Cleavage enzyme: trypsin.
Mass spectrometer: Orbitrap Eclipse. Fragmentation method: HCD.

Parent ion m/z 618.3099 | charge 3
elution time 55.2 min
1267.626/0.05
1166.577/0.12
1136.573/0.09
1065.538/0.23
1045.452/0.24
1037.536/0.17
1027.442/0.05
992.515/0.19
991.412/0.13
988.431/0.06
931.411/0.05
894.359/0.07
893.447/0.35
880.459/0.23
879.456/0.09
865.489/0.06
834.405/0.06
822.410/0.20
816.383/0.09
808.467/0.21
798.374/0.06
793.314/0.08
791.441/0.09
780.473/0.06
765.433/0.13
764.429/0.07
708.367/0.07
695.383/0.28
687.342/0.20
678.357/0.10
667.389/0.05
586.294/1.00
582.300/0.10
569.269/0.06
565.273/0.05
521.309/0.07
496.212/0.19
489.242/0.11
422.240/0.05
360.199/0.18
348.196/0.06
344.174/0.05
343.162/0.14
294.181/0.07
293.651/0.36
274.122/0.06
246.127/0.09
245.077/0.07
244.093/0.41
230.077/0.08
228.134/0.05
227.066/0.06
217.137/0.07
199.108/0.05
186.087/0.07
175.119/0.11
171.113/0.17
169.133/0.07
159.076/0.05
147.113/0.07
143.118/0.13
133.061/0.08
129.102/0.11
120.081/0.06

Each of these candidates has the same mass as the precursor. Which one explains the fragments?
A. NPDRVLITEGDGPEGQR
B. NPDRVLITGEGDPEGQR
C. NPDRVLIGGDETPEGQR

Result: C, NPDRVLIGGDETPEGQR. The counts of b and y ions that match are 11 for A, 11 for B and 19 for C.

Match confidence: 0.99
Annotated peaks: 175.119 [y1], 186.087 [internal-GQ], 199.108 [internal-TP], 227.066 [internal-DE-H2O], 230.077 [internal-GGD], 245.077 [internal-DE], 293.651 [y5²⁺], 343.162 [internal-IGGD], 344.174 [y6²⁺], 348.196 [b6²⁺], 360.199 [y3], 489.242 [y4], 565.273 [b5-NH3], 569.269 [y5-NH3], 582.300 [b5], 586.294 [y5], 667.389 [a6], 678.357 [b6-NH3], 687.342 [y6], 695.383 [b6], 780.473 [a7], 791.441 [b7-NH3], 798.374 [y7-H2O], 808.467 [b7], 816.383 [y7], 865.489 [b8], 931.411 [y8], 988.431 [y9], 1027.442 [y10-H2O], 1037.536 [b10], 1045.452 [y10], 1166.577 [b11], 1267.626 [b12]
Further peaks fit a co-eluting peptide: VAGQDGSVVQFK/2 at m/z 617.83, with 147.113 [y1], 171.113 [b2], 228.134 [b3], 294.181 [y2], 422.240 [y3], 521.309 [y4], 764.429 [y7], 879.456 [y8]